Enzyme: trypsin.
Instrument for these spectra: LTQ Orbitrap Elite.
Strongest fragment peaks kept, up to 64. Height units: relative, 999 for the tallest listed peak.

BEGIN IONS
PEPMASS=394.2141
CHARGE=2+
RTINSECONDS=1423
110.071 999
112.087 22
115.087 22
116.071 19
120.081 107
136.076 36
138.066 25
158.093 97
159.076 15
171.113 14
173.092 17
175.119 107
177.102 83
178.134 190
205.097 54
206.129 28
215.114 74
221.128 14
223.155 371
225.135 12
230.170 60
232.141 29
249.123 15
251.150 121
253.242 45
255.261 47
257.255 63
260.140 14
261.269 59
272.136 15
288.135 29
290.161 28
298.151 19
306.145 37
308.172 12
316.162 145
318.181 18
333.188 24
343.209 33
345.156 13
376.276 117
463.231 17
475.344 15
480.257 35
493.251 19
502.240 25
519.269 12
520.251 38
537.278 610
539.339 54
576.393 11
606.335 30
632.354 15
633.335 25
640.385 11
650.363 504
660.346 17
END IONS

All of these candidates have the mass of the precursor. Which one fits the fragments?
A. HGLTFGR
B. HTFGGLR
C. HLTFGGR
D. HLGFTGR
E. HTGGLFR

Candidate D, HLGFTGR. Number of matched b and y ions: 5 for A, 2 for B, 5 for C, 8 for D and 2 for E.

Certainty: 0.99
Identified fragments:
110.071,immonium H
112.087,immonium R-NH3
120.081,immonium F
158.093,y1-NH3
159.076,int TG
171.113,int LG
175.119,y1
177.102,int GF-CO
205.097,int GF
215.114,y2-NH3
221.128,int FT-CO
223.155,a2
232.141,y2
249.123,int FT
251.150,b2
260.140,y5-H2O++
288.135,int GFT-H2O
290.161,b3-H2O
298.151,b6-H2O++
306.145,int GFT
308.172,b3
316.162,y3-NH3
318.181,int LGF
333.188,y3
463.231,y4-NH3
480.257,y4
519.269,y5-H2O
520.251,y5-NH3
537.278,y5
632.354,y6-H2O
633.335,y6-NH3
650.363,y6